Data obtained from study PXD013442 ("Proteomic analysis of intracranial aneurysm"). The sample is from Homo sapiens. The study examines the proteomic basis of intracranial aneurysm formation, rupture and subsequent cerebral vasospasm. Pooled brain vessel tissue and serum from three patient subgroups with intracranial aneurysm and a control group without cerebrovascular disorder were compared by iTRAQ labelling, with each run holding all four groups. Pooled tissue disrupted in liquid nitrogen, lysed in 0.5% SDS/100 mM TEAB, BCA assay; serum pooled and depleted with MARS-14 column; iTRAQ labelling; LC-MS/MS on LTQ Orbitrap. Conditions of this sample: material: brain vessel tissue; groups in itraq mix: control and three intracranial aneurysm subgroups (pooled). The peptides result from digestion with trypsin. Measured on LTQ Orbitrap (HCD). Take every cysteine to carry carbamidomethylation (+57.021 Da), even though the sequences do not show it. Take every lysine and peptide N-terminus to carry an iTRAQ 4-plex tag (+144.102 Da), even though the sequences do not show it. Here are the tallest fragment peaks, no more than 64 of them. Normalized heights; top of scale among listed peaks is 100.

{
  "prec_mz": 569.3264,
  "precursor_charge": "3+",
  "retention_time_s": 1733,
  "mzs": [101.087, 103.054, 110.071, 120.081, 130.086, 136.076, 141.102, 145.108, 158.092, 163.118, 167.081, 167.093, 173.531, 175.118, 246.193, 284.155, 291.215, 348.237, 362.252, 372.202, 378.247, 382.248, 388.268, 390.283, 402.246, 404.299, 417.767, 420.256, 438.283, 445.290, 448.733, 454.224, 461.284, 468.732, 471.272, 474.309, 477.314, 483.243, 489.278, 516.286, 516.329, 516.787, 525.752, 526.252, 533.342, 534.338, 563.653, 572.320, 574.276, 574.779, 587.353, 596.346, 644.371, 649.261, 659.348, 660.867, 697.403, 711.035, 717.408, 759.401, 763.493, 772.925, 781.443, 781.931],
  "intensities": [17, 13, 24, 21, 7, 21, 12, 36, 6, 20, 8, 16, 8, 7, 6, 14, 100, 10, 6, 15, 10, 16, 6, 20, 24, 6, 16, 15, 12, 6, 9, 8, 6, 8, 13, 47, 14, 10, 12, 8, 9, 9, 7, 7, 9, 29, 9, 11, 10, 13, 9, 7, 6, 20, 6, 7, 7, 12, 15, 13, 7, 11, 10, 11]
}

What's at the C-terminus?
K = lysine.

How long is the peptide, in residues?
It contains 11 residues.

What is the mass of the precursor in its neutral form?
Evaluating 3 × (m/z − 1.00728) gives 1704.957 Da.

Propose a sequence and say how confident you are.
QLEEDIAAKEK
P(correct): 0.99
Other contenders: none found

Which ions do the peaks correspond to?
291.215: y1+
474.309: y6++
145.108: cleaved tag
402.246: y2-H2O+
417.767: y5++
382.248: y4++
420.256: y2+
717.408: y10++
563.653: p-NH3+++
763.493: y4+
660.867: y9++
596.346: y8++